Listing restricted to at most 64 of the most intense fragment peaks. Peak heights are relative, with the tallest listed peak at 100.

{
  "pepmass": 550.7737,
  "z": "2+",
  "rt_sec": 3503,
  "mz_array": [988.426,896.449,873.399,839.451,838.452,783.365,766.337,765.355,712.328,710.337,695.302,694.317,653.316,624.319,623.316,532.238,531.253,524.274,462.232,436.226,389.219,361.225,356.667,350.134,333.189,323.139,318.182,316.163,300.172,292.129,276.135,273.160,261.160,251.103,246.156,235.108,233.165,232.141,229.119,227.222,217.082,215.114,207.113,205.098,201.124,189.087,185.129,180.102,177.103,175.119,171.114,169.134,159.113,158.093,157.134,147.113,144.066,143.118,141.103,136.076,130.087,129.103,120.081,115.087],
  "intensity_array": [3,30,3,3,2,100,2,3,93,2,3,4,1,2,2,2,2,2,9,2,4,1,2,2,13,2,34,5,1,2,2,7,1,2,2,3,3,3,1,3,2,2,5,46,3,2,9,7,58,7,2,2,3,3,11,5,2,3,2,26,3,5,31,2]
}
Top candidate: GFLAYSETGR
Reliability: near certain
Molecular formula: C49H73N13O16 | Intensity explained: 87% | Bonds covered: 7 of 9 | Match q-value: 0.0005 | Order not shown by the fragments: G1-F2, Y5-S6
Peak identities: y1 (175.119) | y2 (232.141) | y3 (333.189) | y4 (462.232) | y6 (712.328) | y6++ (356.667) | y7 (783.365) | y8 (896.449) | b2 (205.098) | b3 (318.182) | b4 (389.219) | y1-NH3 (158.093) | y2-NH3 (215.114) | y3-NH3 (316.163) | y5-H2O (531.253) | y5-NH3 (532.238) | y6-H2O (694.317) | y6-NH3 (695.302) | y7-H2O (765.355) | y7-NH3 (766.337) | b3-H2O (300.172) | a2 (177.103) | a4 (361.225) | internal-LA-CO (157.134) | internal-LA (185.129) | internal-SE-CO (189.087) | internal-AY-CO (207.113) | internal-SE (217.082) | internal-FL-CO (233.165) | internal-AY (235.108) | internal-YS (251.103) | internal-FL (261.160) | F immonium (120.081) | Y immonium (136.076)

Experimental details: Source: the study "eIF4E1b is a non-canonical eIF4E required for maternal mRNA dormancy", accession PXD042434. Sampled organism(s): Danio rerio. The proteins had been digested by trypsin. The data were collected using HCD fragmentation.